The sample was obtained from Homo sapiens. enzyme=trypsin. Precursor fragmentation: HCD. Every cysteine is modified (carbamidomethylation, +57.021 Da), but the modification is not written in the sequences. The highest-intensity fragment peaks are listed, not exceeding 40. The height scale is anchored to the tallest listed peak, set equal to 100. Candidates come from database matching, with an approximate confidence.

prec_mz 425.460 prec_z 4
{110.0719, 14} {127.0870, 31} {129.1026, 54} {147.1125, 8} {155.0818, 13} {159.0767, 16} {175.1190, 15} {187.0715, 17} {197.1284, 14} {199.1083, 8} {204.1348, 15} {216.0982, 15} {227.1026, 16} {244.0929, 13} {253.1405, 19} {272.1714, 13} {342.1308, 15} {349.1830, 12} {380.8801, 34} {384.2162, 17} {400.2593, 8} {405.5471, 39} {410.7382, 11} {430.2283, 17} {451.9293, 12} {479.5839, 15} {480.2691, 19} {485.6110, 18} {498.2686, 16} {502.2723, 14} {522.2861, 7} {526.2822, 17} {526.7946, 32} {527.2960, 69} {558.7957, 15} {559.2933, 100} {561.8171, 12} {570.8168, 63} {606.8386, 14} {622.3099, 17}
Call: NEQ[Deamidated]GEPEDLKKPEGK 80%; else N[Deamidated]EQGEPEDLKKPEGK 10%; else NEQGEPEDLKKPEGK via the M+1 peak 10%
Protein match: E3 ubiquitin-protein ligase RNF213 (RNF213, Q63HN8)
Protein positions: 331-345
Species: Homo sapiens
Measured neutral mass: 1697.811 Da
Annotated peaks (first sequence): 147.11 -> y1, 204.13 -> y2, 430.23 -> y4, 400.26 -> y7++, 522.29 -> y9++, 570.82 -> y10++, 380.88 -> y10+++, 244.09 -> b2, 129.10 -> y1-H2O, 561.82 -> y10-H2O++, 216.10 -> a2, 342.13 -> internal PED